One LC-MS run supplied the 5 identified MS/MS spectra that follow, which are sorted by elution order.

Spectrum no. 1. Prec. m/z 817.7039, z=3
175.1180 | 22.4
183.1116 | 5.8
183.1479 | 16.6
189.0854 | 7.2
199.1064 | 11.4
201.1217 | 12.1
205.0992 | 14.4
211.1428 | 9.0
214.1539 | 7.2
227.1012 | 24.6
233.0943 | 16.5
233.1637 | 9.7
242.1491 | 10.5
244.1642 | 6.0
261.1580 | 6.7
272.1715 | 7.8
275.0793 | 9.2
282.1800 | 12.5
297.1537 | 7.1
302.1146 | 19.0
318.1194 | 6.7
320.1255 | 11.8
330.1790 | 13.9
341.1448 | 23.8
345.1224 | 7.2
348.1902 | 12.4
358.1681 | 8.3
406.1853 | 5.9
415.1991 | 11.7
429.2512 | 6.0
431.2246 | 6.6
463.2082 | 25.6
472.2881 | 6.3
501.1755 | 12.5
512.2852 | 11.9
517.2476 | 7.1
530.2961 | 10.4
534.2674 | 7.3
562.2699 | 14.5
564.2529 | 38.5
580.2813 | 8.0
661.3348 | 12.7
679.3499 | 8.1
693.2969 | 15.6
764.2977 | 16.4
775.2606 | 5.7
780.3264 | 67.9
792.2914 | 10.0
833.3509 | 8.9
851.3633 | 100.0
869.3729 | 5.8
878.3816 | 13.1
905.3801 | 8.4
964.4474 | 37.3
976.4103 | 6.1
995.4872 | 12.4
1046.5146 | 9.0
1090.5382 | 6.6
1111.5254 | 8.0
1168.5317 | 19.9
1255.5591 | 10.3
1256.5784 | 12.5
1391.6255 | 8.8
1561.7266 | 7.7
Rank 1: TMSLFVP(+15.99)ENC(+57.02)SGFIASETGAC(+57.02)R picked at isotope +1
Match probability: 0.90
Theoretical neutral mass: 2449.0712 Da | From protein: Putative Universal stress protein (NITMOv2_2991, A0A0K2GEL7) | Order not fixed by the main ion series: T1-M2, L4-F5, P7-C10, A20-C21
Ion assignments:
175.1180 | 22.4 (y1)
183.1116 | 5.8 (internal SL-H2O)
183.1479 | 16.6 (unknown)
189.0854 | 7.2 (unknown)
199.1064 | 11.4 (unknown)
201.1217 | 12.1 (internal SL)
205.0992 | 14.4 (a2)
211.1428 | 9.0 (unknown)
214.1539 | 7.2 (unknown)
227.1012 | 24.6 (unknown)
233.0943 | 16.5 (b2)
233.1637 | 9.7 (internal LF-CO)
242.1491 | 10.5 (unknown)
244.1642 | 6.0 (unknown)
261.1580 | 6.7 (internal LF)
272.1715 | 7.8 (unknown)
275.0793 | 9.2 (internal NC(+57.02))
282.1800 | 12.5 (unknown)
297.1537 | 7.1 (unknown)
302.1146 | 19.0 (b3-H2O)
318.1194 | 6.7 (y2-NH3)
320.1255 | 11.8 (b3)
330.1790 | 13.9 (internal SLF-H2O)
341.1448 | 23.8 (unknown)
345.1224 | 7.2 (unknown)
348.1902 | 12.4 (internal SLF)
358.1681 | 8.3 (unknown)
406.1853 | 5.9 (y3)
415.1991 | 11.7 (b4-H2O)
429.2512 | 6.0 (unknown)
431.2246 | 6.6 (unknown)
463.2082 | 25.6 (y4)
472.2881 | 6.3 (unknown)
501.1755 | 12.5 (unknown)
512.2852 | 11.9 (unknown)
517.2476 | 7.1 (unknown)
530.2961 | 10.4 (unknown)
534.2674 | 7.3 (unknown)
562.2699 | 14.5 (b5-H2O)
564.2529 | 38.5 (y5)
580.2813 | 8.0 (b5)
661.3348 | 12.7 (b6-H2O)
679.3499 | 8.1 (b6)
693.2969 | 15.6 (y6)
764.2977 | 16.4 (unknown)
775.2606 | 5.7 (unknown)
780.3264 | 67.9 (y7)
792.2914 | 10.0 (unknown)
833.3509 | 8.9 (y8-H2O)
851.3633 | 100.0 (y8)
869.3729 | 5.8 (unknown)
878.3816 | 13.1 (unknown)
905.3801 | 8.4 (unknown)
964.4474 | 37.3 (y9)
976.4103 | 6.1 (unknown)
995.4872 | 12.4 (unknown)
1046.5146 | 9.0 (unknown)
1090.5382 | 6.6 (unknown)
1111.5254 | 8.0 (y10)
1168.5317 | 19.9 (y11)
1255.5591 | 10.3 (y12)
1256.5784 | 12.5 (unknown)
1391.6255 | 8.8 (unknown)
1561.7266 | 7.7 (unknown)

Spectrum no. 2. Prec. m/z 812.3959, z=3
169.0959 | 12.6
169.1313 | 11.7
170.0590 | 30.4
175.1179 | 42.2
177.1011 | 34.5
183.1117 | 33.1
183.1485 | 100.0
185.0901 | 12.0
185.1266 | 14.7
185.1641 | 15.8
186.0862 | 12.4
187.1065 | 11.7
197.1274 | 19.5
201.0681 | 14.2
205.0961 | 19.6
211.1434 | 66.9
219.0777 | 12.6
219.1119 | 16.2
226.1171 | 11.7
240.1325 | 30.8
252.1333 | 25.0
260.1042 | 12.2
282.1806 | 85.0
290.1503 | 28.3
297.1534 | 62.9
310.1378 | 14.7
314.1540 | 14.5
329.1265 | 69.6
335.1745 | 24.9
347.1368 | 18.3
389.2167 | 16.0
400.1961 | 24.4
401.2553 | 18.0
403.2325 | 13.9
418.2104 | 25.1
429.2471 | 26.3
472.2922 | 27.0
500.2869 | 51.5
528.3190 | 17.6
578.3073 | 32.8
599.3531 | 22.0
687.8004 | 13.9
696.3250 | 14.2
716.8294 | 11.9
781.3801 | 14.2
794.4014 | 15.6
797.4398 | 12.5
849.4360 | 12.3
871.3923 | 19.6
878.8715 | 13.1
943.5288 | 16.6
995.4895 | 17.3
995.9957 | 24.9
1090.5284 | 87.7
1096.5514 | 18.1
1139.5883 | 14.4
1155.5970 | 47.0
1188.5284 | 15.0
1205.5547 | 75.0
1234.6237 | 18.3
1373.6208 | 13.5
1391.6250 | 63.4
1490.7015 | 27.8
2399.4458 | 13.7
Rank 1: AGMSVPIAFAVWDGANIERN(+0.98)GMK
Match probability: 0.85
Other candidates: AGMSVPIAFAVWDGAN(+0.98)IERNGMK, 0.05
The doubt is over which residue is modified.
Theoretical neutral mass: 2434.1773 Da | From protein: Putative Nitrite oxidoreductase, membrane subunit (NITMOv2_3624, A0A0K2GGE5) | Order not fixed by the main ion series: A1-M3, P6-F9, G14-N20, G21-K23
Ion assignments (first sequence):
169.0959 | 12.6 (unknown)
169.1313 | 11.7 (unknown)
170.0590 | 30.4 (unknown)
175.1179 | 42.2 (unknown)
177.1011 | 34.5 (unknown)
183.1117 | 33.1 (unknown)
183.1485 | 100.0 (unknown)
185.0901 | 12.0 (unknown)
185.1266 | 14.7 (unknown)
185.1641 | 15.8 (unknown)
186.0862 | 12.4 (unknown)
187.1065 | 11.7 (unknown)
197.1274 | 19.5 (unknown)
201.0681 | 14.2 (unknown)
205.0961 | 19.6 (unknown)
211.1434 | 66.9 (unknown)
219.0777 | 12.6 (unknown)
219.1119 | 16.2 (unknown)
226.1171 | 11.7 (unknown)
240.1325 | 30.8 (unknown)
252.1333 | 25.0 (unknown)
260.1042 | 12.2 (b3)
282.1806 | 85.0 (internal PIA)
290.1503 | 28.3 (internal AFA)
297.1534 | 62.9 (unknown)
310.1378 | 14.7 (unknown)
314.1540 | 14.5 (unknown)
329.1265 | 69.6 (b4-H2O)
335.1745 | 24.9 (y3)
347.1368 | 18.3 (b4)
389.2167 | 16.0 (internal AFAV)
400.1961 | 24.4 (unknown)
401.2553 | 18.0 (unknown)
403.2325 | 13.9 (internal IAFA)
418.2104 | 25.1 (unknown)
429.2471 | 26.3 (internal PIAF)
472.2922 | 27.0 (unknown)
500.2869 | 51.5 (internal PIAFA)
528.3190 | 17.6 (unknown)
578.3073 | 32.8 (unknown)
599.3531 | 22.0 (internal PIAFAV)
687.8004 | 13.9 (y12-NH3 2+)
696.3250 | 14.2 (y12 2+)
716.8294 | 11.9 (unknown)
781.3801 | 14.2 (y14 2+)
794.4014 | 15.6 (unknown)
797.4398 | 12.5 (unknown)
849.4360 | 12.3 (unknown)
871.3923 | 19.6 (unknown)
878.8715 | 13.1 (unknown)
943.5288 | 16.6 (unknown)
995.4895 | 17.3 (y18 2+)
995.9957 | 24.9 (y18 2+ isotope)
1090.5284 | 87.7 (y10)
1096.5514 | 18.1 (unknown)
1139.5883 | 14.4 (unknown)
1155.5970 | 47.0 (unknown)
1188.5284 | 15.0 (y11-NH3)
1205.5547 | 75.0 (y11)
1234.6237 | 18.3 (unknown)
1373.6208 | 13.5 (y12-H2O)
1391.6250 | 63.4 (y12)
1490.7015 | 27.8 (y13)
2399.4458 | 13.7 (unknown)

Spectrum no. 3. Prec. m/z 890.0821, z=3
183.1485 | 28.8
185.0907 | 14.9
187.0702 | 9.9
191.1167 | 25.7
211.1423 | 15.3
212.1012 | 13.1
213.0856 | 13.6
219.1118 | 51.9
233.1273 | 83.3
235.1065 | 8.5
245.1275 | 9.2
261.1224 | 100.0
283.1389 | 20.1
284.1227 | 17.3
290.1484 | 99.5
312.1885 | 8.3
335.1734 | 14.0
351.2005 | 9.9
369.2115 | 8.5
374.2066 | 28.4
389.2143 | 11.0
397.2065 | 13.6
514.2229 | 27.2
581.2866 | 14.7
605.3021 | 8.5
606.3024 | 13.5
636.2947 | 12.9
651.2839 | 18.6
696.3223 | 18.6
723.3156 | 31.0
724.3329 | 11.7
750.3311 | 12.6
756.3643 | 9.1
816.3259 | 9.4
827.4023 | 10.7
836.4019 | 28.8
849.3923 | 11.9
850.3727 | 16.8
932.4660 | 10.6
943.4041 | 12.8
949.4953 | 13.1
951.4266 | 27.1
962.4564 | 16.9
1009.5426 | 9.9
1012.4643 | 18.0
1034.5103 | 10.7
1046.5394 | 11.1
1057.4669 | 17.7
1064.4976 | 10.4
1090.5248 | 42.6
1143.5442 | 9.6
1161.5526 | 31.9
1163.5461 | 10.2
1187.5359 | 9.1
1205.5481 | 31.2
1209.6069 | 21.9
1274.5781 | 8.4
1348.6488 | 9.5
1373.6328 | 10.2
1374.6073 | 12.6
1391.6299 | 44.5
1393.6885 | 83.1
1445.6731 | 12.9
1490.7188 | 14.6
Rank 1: GESPESQEVM(+15.99)AIPSPYLLSMC(+57.02)IGR picked at isotope +1
Match probability: 0.90
Theoretical neutral mass: 2666.2390 Da | From protein: Putative NHL repeat protein (NITMOv2_1342, A0A0K2G9Z7) | Order not fixed by the main ion series: G1-E2, S3-V9, M10-I12, P13-S14, P15-Y16, M20-R24
Ion assignments:
183.1485 | 28.8 (unknown)
185.0907 | 14.9 (unknown)
187.0702 | 9.9 (b2)
191.1167 | 25.7 (unknown)
211.1423 | 15.3 (unknown)
212.1012 | 13.1 (unknown)
213.0856 | 13.6 (unknown)
219.1118 | 51.9 (unknown)
233.1273 | 83.3 (unknown)
235.1065 | 8.5 (unknown)
245.1275 | 9.2 (unknown)
261.1224 | 100.0 (unknown)
283.1389 | 20.1 (unknown)
284.1227 | 17.3 (unknown)
290.1484 | 99.5 (unknown)
312.1885 | 8.3 (unknown)
335.1734 | 14.0 (unknown)
351.2005 | 9.9 (unknown)
369.2115 | 8.5 (unknown)
374.2066 | 28.4 (unknown)
389.2143 | 11.0 (unknown)
397.2065 | 13.6 (unknown)
514.2229 | 27.2 (unknown)
581.2866 | 14.7 (unknown)
605.3021 | 8.5 (y10 2+)
606.3024 | 13.5 (unknown)
636.2947 | 12.9 (y5)
651.2839 | 18.6 (unknown)
696.3223 | 18.6 (unknown)
723.3156 | 31.0 (y6)
724.3329 | 11.7 (unknown)
750.3311 | 12.6 (unknown)
756.3643 | 9.1 (unknown)
816.3259 | 9.4 (unknown)
827.4023 | 10.7 (unknown)
836.4019 | 28.8 (y7)
849.3923 | 11.9 (unknown)
850.3727 | 16.8 (unknown)
932.4660 | 10.6 (y8-NH3)
943.4041 | 12.8 (b9)
949.4953 | 13.1 (y8)
951.4266 | 27.1 (unknown)
962.4564 | 16.9 (unknown)
1009.5426 | 9.9 (unknown)
1012.4643 | 18.0 (unknown)
1034.5103 | 10.7 (unknown)
1046.5394 | 11.1 (unknown)
1057.4669 | 17.7 (unknown)
1064.4976 | 10.4 (unknown)
1090.5248 | 42.6 (unknown)
1143.5442 | 9.6 (unknown)
1161.5526 | 31.9 (unknown)
1163.5461 | 10.2 (unknown)
1187.5359 | 9.1 (unknown)
1205.5481 | 31.2 (unknown)
1209.6069 | 21.9 (y10)
1274.5781 | 8.4 (b12)
1348.6488 | 9.5 (unknown)
1373.6328 | 10.2 (unknown)
1374.6073 | 12.6 (unknown)
1391.6299 | 44.5 (unknown)
1393.6885 | 83.1 (y12)
1445.6731 | 12.9 (unknown)
1490.7188 | 14.6 (unknown)

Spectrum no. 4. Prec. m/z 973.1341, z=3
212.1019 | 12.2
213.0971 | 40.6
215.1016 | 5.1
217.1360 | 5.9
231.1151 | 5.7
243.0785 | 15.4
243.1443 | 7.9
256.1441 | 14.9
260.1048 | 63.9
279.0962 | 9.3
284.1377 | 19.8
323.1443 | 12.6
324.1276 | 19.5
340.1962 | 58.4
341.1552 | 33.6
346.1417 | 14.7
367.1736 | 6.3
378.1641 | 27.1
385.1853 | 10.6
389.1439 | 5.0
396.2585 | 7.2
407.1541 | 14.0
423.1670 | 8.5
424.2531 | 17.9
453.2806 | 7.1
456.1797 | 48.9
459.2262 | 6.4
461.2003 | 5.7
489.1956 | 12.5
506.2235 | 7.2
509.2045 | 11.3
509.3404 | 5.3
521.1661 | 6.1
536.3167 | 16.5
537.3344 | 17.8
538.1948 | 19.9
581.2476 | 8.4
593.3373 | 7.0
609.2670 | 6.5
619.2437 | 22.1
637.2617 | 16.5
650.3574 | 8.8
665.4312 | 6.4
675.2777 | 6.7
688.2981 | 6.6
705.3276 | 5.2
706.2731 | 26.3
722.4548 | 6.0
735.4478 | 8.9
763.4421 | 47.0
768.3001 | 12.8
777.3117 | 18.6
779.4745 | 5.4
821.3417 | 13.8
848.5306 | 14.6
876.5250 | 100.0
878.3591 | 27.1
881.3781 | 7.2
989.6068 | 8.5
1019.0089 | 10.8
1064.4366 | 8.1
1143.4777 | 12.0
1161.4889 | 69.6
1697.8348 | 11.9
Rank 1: MQYDVMIPGGKPVGGLIPWTASYN(+0.98)QGH
Match probability: 0.99
Theoretical neutral mass: 2916.3939 Da | From protein: Uncharacterized protein (NITMOv2_4475, A0A0K2GIZ3) | Order not fixed by the main ion series: M1-Q2, P8-I17, G26-H27
Ion assignments:
212.1019 | 12.2 (internal PGG)
213.0971 | 40.6 (y2)
215.1016 | 5.1 (internal DV)
217.1360 | 5.9 (unknown)
231.1151 | 5.7 (internal VM)
243.0785 | 15.4 (b2-NH3)
243.1443 | 7.9 (internal GGK)
256.1441 | 14.9 (internal PW-CO)
260.1048 | 63.9 (b2)
279.0962 | 9.3 (internal YD)
284.1377 | 19.8 (internal PW)
323.1443 | 12.6 (y3-H2O)
324.1276 | 19.5 (y3-NH3)
340.1962 | 58.4 (internal PGGK)
341.1552 | 33.6 (y3)
346.1417 | 14.7 (internal DVM)
367.1736 | 6.3 (internal PWT-H2O)
378.1641 | 27.1 (internal YDV)
385.1853 | 10.6 (internal PWT)
389.1439 | 5.0 (unknown)
396.2585 | 7.2 (unknown)
407.1541 | 14.0 (internal QYD)
423.1670 | 8.5 (b3)
424.2531 | 17.9 (internal PVGGL)
453.2806 | 7.1 (unknown)
456.1797 | 48.9 (y4)
459.2262 | 6.4 (internal DVMI)
461.2003 | 5.7 (unknown)
489.1956 | 12.5 (unknown)
506.2235 | 7.2 (internal QYDV)
509.2045 | 11.3 (internal YDVM)
509.3404 | 5.3 (unknown)
521.1661 | 6.1 (b4-NH3)
536.3167 | 16.5 (internal PGGKPV)
537.3344 | 17.8 (internal PVGGLI)
538.1948 | 19.9 (b4)
581.2476 | 8.4 (y10 2+)
593.3373 | 7.0 (unknown)
609.2670 | 6.5 (a5)
619.2437 | 22.1 (y5)
637.2617 | 16.5 (b5)
650.3574 | 8.8 (unknown)
665.4312 | 6.4 (unknown)
675.2777 | 6.7 (unknown)
688.2981 | 6.6 (unknown)
705.3276 | 5.2 (unknown)
706.2731 | 26.3 (y6)
722.4548 | 6.0 (unknown)
735.4478 | 8.9 (unknown)
763.4421 | 47.0 (unknown)
768.3001 | 12.8 (b6)
777.3117 | 18.6 (y7)
779.4745 | 5.4 (unknown)
821.3417 | 13.8 (unknown)
848.5306 | 14.6 (unknown)
876.5250 | 100.0 (unknown)
878.3591 | 27.1 (y8)
881.3781 | 7.2 (b7)
989.6068 | 8.5 (unknown)
1019.0089 | 10.8 (y20 2+)
1064.4366 | 8.1 (y9)
1143.4777 | 12.0 (y10-H2O)
1161.4889 | 69.6 (y10)
1697.8348 | 11.9 (unknown)

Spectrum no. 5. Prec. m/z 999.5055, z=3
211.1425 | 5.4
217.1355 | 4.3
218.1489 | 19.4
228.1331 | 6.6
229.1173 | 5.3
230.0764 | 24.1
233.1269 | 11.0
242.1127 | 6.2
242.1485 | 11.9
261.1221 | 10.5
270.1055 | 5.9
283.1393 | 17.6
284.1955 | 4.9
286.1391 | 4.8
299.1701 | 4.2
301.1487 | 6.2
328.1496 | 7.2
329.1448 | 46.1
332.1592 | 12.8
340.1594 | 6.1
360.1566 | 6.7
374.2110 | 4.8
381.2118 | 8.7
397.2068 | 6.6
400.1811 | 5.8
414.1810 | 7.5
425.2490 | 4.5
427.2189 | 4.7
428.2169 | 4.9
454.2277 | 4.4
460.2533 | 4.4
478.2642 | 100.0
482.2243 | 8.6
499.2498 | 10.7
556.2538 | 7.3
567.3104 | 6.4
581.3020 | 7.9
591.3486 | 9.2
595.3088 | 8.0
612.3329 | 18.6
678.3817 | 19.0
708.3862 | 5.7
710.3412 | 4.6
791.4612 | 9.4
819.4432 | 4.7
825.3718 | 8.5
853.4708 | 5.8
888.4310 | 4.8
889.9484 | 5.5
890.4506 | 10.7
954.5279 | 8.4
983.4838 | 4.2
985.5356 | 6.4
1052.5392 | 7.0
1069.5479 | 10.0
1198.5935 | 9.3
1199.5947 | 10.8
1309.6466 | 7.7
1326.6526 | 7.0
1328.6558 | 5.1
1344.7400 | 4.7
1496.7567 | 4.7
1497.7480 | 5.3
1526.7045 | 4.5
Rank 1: NDVLGLLQFTDPGQGLQEDYLSLPYAK picked at isotope +2
Match probability: 0.99
Theoretical neutral mass: 2993.5022 Da | From protein: Sigma54 dependent transcriptional regulator (NITMOv2_4539, A0A0K2GIZ2) | Order not fixed by the main ion series: N1-D2, L4-G5, L7-Q8, F9-D11, P12-Q14, G15-L16, A26-K27
Ion assignments:
211.1425 | 5.4 (internal LP)
217.1355 | 4.3 (unknown)
218.1489 | 19.4 (y2)
228.1331 | 6.6 (unknown)
229.1173 | 5.3 (unknown)
230.0764 | 24.1 (b2)
233.1269 | 11.0 (internal PY-CO)
242.1127 | 6.2 (unknown)
242.1485 | 11.9 (internal LQ)
261.1221 | 10.5 (internal PY)
270.1055 | 5.9 (internal DPG)
283.1393 | 17.6 (internal PGQ)
284.1955 | 4.9 (internal LGL)
286.1391 | 4.8 (unknown)
299.1701 | 4.2 (internal QGL)
301.1487 | 6.2 (a3)
328.1496 | 7.2 (unknown)
329.1448 | 46.1 (b3)
332.1592 | 12.8 (internal PYA)
340.1594 | 6.1 (internal PGQG)
360.1566 | 6.7 (unknown)
374.2110 | 4.8 (unknown)
381.2118 | 8.7 (y3)
397.2068 | 6.6 (unknown)
400.1811 | 5.8 (unknown)
414.1810 | 7.5 (unknown)
425.2490 | 4.5 (unknown)
427.2189 | 4.7 (unknown)
428.2169 | 4.9 (unknown)
454.2277 | 4.4 (unknown)
460.2533 | 4.4 (y4-H2O)
478.2642 | 100.0 (y4)
482.2243 | 8.6 (b5-NH3)
499.2498 | 10.7 (b5)
556.2538 | 7.3 (unknown)
567.3104 | 6.4 (unknown)
581.3020 | 7.9 (internal PGQGLQ)
591.3486 | 9.2 (y5)
595.3088 | 8.0 (b6-NH3)
612.3329 | 18.6 (b6)
678.3817 | 19.0 (y6)
708.3862 | 5.7 (b7-NH3)
710.3412 | 4.6 (unknown)
791.4612 | 9.4 (y7)
819.4432 | 4.7 (unknown)
825.3718 | 8.5 (unknown)
853.4708 | 5.8 (b8)
888.4310 | 4.8 (unknown)
889.9484 | 5.5 (y16 2+)
890.4506 | 10.7 (y16 2+ isotope)
954.5279 | 8.4 (y8)
983.4838 | 4.2 (unknown)
985.5356 | 6.4 (unknown)
1052.5392 | 7.0 (unknown)
1069.5479 | 10.0 (y9)
1198.5935 | 9.3 (y10)
1199.5947 | 10.8 (b11-NH3)
1309.6466 | 7.7 (unknown)
1326.6526 | 7.0 (y11)
1328.6558 | 5.1 (unknown)
1344.7400 | 4.7 (unknown)
1496.7567 | 4.7 (y13)
1497.7480 | 5.3 (parent 2+)
1526.7045 | 4.5 (unknown)

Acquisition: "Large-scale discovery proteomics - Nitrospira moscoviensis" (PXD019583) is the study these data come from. Derived from Nitrospira moscoviensis. Peptides were generated by digestion with trypsin. Spectrometer: Q Exactive.